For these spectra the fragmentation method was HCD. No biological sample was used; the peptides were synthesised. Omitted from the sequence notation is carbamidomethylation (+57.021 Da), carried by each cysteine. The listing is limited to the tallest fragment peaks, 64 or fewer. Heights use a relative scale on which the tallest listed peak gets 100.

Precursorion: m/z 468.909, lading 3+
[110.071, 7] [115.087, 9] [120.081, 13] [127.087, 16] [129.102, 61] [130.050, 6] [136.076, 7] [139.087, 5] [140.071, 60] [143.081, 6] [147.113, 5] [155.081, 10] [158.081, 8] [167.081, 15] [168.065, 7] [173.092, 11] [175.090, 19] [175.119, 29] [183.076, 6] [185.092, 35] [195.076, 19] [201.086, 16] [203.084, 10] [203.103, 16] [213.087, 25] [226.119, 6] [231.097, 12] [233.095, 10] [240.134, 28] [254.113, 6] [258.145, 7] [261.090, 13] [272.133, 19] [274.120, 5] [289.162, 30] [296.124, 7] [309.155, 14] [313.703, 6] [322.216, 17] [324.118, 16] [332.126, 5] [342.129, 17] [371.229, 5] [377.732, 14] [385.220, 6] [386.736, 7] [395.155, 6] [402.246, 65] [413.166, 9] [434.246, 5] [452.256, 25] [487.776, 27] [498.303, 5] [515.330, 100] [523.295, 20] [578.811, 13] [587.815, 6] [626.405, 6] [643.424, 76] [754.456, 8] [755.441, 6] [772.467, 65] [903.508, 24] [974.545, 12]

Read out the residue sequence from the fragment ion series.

The neutral mass of the precursor (m/z 468.909, 3+) is 1403.705 Da.

Stepping through the y ions from the C-terminus, beginning from water plus a proton (19.018):
y1 175.119: +156.101 = R
y2 289.162: +114.043 = N
y3 402.246: +113.084 = L/I
y4 515.330: +113.084 = L/I
y5 643.424: +128.094 = K
y6 772.467: +129.043 = E
y7 903.508: +131.041 = M
y8 974.545: +71.037 = A
What is left from the last y ion to MH+: 430.17 = residues left unassigned

These steps get as far as [430.17 Da]AMEKLLNR, leaving the gaps open. L stands for leucine or isoleucine, which have the same mass.

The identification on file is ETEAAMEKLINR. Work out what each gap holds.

The gap of 430.17 is ETEA, calculated 430.170.
Its calculated mass is 1403.708 Da, and the precursor gives 1403.705.

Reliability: 0.99
Peaks accounted for:
- 515.330: y4
- 643.424: y5
- 772.467: y6
- 402.246: y3
- 289.162: y2
- 175.119: y1
- 240.134: int EK-H2O
- 487.776: y8++
- 452.256: y7++
- 213.087: b2-H2O
- 903.508: y7
- 523.295: y9++
- 175.090: int AM-CO
- 272.133: y2-NH3
- 342.129: b3-H2O
- 322.216: y5++
- 201.086: int EA
- 203.103: a2
- 377.732: y6-H2O++
- 261.090: int ME
- 578.811: y10-H2O++
- 231.097: b2
- 974.545: y8
- 173.092: int EA-CO
- 203.084: int AM
- 233.095: int ME-CO
- 413.166: b4-H2O
- 115.087: int AA-CO
- 754.456: y6-H2O
- 386.736: y6++
- 258.145: int EK
- 313.703: y5-NH3++
- 755.441: y6-NH3
- 183.076: int EA-H2O
- 587.815: y10++
- 385.220: y3-NH3
- 143.081: int AA
- 498.303: y4-NH3
- 371.229: int EKL
- 274.120: int AAM
- 332.126: int AME